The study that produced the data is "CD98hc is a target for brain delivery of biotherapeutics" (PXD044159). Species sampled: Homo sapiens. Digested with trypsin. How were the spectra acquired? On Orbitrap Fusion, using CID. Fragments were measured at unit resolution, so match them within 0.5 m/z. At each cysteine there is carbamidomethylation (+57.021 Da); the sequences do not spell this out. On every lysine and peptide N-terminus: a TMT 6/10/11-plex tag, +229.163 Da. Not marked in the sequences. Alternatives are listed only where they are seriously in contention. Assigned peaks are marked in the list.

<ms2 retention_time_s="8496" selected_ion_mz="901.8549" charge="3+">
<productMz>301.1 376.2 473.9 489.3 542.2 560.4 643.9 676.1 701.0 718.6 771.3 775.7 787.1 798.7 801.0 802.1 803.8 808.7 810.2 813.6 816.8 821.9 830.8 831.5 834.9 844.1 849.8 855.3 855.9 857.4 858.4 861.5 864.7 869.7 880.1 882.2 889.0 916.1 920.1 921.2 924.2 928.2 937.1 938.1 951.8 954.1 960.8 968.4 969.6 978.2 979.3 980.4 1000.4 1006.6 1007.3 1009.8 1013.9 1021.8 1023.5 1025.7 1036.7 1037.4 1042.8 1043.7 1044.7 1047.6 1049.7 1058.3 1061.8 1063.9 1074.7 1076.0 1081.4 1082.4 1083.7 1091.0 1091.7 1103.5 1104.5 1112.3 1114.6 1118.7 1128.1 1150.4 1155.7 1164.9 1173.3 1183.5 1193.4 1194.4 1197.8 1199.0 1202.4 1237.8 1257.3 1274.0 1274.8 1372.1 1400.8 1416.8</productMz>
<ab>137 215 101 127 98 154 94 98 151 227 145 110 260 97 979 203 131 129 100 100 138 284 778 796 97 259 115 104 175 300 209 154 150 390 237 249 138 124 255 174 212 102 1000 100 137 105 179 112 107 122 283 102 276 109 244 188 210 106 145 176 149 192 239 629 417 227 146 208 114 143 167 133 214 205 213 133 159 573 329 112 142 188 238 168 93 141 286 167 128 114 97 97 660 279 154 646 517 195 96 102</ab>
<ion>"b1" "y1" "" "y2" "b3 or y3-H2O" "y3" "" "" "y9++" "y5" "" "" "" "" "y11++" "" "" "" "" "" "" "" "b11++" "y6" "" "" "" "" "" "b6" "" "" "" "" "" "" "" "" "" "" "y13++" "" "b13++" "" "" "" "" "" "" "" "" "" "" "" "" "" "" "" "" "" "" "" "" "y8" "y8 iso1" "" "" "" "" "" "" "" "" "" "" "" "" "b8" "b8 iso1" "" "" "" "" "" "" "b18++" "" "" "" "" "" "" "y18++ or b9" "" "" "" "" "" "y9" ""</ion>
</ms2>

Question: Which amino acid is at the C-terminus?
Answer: Lysine, K.

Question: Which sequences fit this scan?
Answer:
* AQISVEMDVTKPDLSAALK [0.99]

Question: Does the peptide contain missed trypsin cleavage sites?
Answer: There are none.

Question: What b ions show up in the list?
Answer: b1, b6, b8, b11, b13 and b18.